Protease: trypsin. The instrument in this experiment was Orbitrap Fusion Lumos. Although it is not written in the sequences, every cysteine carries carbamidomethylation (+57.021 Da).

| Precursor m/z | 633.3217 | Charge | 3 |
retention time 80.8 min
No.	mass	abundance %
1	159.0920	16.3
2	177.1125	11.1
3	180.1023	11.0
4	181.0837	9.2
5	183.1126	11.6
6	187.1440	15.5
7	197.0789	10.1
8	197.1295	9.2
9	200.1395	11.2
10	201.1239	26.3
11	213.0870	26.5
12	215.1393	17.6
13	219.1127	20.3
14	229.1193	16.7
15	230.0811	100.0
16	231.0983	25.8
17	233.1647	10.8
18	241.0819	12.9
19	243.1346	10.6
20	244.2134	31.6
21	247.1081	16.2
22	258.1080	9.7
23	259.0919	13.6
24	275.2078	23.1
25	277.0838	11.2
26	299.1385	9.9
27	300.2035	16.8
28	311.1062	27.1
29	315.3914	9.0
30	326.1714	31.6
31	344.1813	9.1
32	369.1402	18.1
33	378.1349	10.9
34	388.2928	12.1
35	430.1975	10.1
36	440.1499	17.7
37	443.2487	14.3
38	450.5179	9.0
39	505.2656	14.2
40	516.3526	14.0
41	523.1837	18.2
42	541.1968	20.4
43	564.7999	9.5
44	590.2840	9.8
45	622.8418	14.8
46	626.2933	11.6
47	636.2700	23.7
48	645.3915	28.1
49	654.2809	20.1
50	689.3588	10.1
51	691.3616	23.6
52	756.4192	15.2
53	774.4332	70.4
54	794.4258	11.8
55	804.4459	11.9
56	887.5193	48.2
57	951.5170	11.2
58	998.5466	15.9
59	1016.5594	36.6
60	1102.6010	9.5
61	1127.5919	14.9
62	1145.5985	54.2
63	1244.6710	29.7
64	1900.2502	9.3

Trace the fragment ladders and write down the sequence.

A precursor at m/z 633.3217 with charge 3+ means a neutral mass of 1896.943 Da.

With water plus a proton (19.018) as the starting point, the y ladder from the C-terminus reads:
y2 275.2078: +256.1900 = perhaps K + K
y3 388.2928: +113.0850 = L/I
y4 516.3526: +128.0598 = Q
y5 645.3915: +129.0389 = E
y6 774.4332: +129.0417 = E
y7 887.5193: +113.0861 = L/I
y8 1016.5594: +129.0401 = E
y9 1145.5985: +129.0391 = E
y10 1244.6710: +99.0725 = V
From the end of the y ladder to the whole peptide (MH+): 653.28 = a gap, not read here

b series, N-terminal end first, starting from the mass of a proton (1.007):
b2 311.1062: +310.0989 = a mass that would fit M(+15.99) + Y
b3 440.1499: +129.0437 = E
b4 541.1968: +101.0469 = T
b5 654.2809: +113.0841 = L/I

From these steps alone: (310.0989 Da)ETLVEELEEQL(256.1900 Da). Leu and Ile weigh the same, so both are written L.

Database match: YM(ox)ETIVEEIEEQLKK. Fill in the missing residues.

Gap 310.0989 -> YM(ox) (310.099)
Gap 256.1900 -> KK (256.190)
The peptide's calculated mass is 1896.939 Da.

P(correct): 98%
Peak identities: y2 275.21, y3 388.29, y4 516.35, y5 645.39, y6 774.43, y7 887.52, y8 1016.56, y9 1145.60, y10 1244.67, y10(2+) 622.84, y13(2+) 794.43, b2 311.11, b3 440.15, b4 541.20, b5 654.28, y6-18 756.42, y8-18 998.55, y9-18 1127.59, y9-17(2+) 564.80, b2-64 247.11, b4-18 523.18, b5-64 590.28, b5-18 636.27, int. TI-28 187.14, int. TI-18 197.13, int. VE-28 201.12, int. ET-18 213.09, int. TI 215.14, int. VE 229.12, int. ET 231.10, int. EE-18 241.08, int. EI 243.13, int. EQ 258.11, int. EE 259.09, int. M(ox)E 277.08, int. ETI-18 326.17, int. ETI 344.18, int. M(ox)ET 378.13, int. ETIV 443.25